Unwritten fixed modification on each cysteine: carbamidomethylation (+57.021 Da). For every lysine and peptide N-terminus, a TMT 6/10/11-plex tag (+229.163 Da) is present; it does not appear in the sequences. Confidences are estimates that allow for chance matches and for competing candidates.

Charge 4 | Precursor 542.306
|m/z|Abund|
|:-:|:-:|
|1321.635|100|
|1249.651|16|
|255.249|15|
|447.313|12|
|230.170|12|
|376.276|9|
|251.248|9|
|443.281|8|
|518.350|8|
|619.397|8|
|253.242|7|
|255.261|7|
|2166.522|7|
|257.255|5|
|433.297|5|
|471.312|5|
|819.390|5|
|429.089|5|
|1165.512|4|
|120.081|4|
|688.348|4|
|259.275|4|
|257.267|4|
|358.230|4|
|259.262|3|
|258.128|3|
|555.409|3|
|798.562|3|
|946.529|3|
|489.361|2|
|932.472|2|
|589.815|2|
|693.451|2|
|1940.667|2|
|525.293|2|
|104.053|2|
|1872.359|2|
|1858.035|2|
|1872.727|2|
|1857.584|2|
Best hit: YGRPGVSMEDIITAAK
Match confidence: 90%
Modified residues: only the fixed ones
Calculated monoisotopic mass: 2165.1920 Da
Cleavages seen: 6 of 15
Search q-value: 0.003
Neutral mass: 2165.195 Da
Order not fixed by the main ion series: Y1-S7, M8-D10
Labelled peaks: b10 at 1321.635, y2 at 447.313, cleaved tag at 230.170, y1 at 376.276, y3 at 518.350, y4 at 619.397, y5-17^2+ at 358.230, b7 at 946.529, imm M at 104.053

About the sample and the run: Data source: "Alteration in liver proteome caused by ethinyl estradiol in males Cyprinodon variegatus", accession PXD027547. This one is from Cyprinodon variegatus. Recorded for this sample: run type: fraction series; material: liver; sex: male; TMT mix: 5 ethinyl estradiol 100 ng/L pools and 5 solvent control (DMSO) pools; time: 7 days exposure. Protein cleavage by trypsin. What were the spectra measured on? LTQ Orbitrap Elite.